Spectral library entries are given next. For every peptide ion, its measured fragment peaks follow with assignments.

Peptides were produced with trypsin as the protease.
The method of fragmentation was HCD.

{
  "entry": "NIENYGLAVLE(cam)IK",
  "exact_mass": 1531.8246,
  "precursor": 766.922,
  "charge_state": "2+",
  "data": [[110.072,24.7],[120.081,48.7],[129.103,29.5,"y1-H2O"],[130.087,15.3,"y1-NH3"],[136.076,32.3,"imm. Y"],[141.066,6.2],[141.102,17.4],[143.118,8.8],[147.113,16.4,"y1"],[155.118,19.1],[159.077,14.2],[159.092,8.3],[169.134,10.9],[170.060,17.8],[171.113,9.7],[175.119,14.2],[183.113,27.1],[183.149,10.5],[185.129,6.3],[185.165,6.9],[186.088,14.8],[187.087,6.6],[197.129,8.4],[199.181,8.2],[200.140,100.0,"a2"],[201.124,14.3],[204.135,8.2],[211.105,6.3,"b2-NH3"],[212.103,8.9],[228.135,29.0,"b2"],[242.150,8.6,"int(GLA)"],[244.091,6.8],[257.125,6.9],[260.197,11.0,"y2"],[300.156,11.7],[357.177,9.8,"b3"],[446.261,7.7,"y3"],[559.347,11.9,"y4"],[729.454,7.7,"y6"],[899.563,6.4,"y8"]]
}
Assignment confidence: 0.90